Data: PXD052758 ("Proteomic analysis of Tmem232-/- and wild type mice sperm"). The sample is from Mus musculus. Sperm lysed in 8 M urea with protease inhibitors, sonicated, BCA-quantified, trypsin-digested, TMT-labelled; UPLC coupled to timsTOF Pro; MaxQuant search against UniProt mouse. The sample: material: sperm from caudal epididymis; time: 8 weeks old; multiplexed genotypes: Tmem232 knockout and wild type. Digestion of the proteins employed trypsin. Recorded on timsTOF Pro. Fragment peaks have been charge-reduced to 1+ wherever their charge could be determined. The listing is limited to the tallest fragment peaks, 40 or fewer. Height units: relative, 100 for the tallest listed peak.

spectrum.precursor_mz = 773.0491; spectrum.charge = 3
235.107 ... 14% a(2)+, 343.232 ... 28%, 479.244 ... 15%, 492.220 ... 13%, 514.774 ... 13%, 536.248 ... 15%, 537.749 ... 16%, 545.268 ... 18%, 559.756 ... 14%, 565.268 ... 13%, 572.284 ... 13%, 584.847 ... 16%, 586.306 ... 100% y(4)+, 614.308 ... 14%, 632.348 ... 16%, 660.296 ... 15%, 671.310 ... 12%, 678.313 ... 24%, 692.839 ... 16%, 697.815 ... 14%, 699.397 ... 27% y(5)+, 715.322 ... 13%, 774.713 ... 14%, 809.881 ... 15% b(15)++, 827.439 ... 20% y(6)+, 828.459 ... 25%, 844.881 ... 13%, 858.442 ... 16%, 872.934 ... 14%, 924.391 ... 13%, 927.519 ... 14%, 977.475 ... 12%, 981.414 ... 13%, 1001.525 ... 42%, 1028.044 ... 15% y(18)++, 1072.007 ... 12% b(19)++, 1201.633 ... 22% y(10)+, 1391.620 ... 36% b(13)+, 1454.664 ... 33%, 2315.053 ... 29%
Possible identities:
#1 DFGPSSQHFLSTSVQLPWQR (0.90)
Theoretical neutral mass: 2316.1287 Da | Precursor mass error: -1.4 ppm | From protein: Utrophin (Utrn, E9Q6R7) | Protein positions: 2799-2818 | Stretches of unproven order: D1-F2, G3-L10, S11-S13, P17-Q19